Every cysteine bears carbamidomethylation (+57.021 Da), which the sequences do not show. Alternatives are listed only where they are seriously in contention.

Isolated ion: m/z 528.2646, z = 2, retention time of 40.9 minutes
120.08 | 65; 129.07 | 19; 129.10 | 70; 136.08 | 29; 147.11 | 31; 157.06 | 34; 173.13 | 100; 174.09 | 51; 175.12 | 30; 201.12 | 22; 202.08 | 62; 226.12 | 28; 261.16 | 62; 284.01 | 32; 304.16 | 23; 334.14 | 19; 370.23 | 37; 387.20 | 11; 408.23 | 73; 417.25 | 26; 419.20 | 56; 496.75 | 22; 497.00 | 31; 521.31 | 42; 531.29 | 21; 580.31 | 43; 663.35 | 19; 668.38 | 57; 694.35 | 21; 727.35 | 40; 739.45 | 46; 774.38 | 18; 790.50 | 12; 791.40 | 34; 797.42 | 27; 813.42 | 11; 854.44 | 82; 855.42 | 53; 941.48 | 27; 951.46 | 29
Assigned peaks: y1 +K at 147.11, y2 +N at 261.16, y3 +F at 408.23, y4 +L at 521.31, y5 +F at 668.38, y6 +E at 797.42, y7 +G at 854.44, y8 +S at 941.48, b2 +NS at 202.08, y1-H2O at 129.10, a2 at 174.09, GEF internal at 334.14, immonium F at 120.08
Ranked matches:
1. NSGEFLFNK: 99%
Modified residues: none | Molecular formula: C48H70N12O15 | Matched intensity: 44% | Protein match: Mitogen-activated protein kinase 6 (MAPK6, Q16659) | Position in protein: 664-672 | Precursor neutral mass: 1054.515 Da | Order not shown by the fragments: none

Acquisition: Sample organism: Homo sapiens. Dissociation method: HCD.